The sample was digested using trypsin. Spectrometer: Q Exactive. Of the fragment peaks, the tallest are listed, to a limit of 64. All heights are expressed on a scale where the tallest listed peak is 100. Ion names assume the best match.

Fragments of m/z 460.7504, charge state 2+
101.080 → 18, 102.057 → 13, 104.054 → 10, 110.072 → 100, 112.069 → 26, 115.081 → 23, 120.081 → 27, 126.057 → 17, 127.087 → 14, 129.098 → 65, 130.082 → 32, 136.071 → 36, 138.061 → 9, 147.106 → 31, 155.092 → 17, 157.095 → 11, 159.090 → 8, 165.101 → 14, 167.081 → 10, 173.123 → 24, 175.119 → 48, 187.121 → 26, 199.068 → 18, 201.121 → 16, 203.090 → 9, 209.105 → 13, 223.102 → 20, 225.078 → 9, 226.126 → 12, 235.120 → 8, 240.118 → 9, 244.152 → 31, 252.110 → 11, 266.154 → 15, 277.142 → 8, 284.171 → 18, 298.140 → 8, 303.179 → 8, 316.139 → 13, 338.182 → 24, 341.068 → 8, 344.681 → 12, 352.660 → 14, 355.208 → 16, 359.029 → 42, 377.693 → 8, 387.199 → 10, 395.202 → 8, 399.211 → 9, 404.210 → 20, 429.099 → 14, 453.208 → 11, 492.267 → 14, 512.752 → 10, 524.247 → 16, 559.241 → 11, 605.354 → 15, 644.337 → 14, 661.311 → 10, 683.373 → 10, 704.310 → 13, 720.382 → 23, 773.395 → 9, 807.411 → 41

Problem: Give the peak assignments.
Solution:
y2 +HK	284.171
y3 +A	355.208
y4 +H	492.267
y5 +L	605.354
y5^2	303.179
y6 +D	720.382
y7 +S	807.411
y7^2	404.210
b2 +LS	201.121
y3-17	338.182
y7-18^2	395.202
b3-18	298.140
internal SDLH	453.208
immonium H	110.072

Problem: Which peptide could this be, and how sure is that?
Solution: LSDLHAHK - 0.99

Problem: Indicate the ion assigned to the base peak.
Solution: For m/z 110.072, the assignment is immonium H: the immonium ion of histidine.

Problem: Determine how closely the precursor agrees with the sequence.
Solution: With a calculated m/z of 460.7511, the error comes to -1.4 ppm.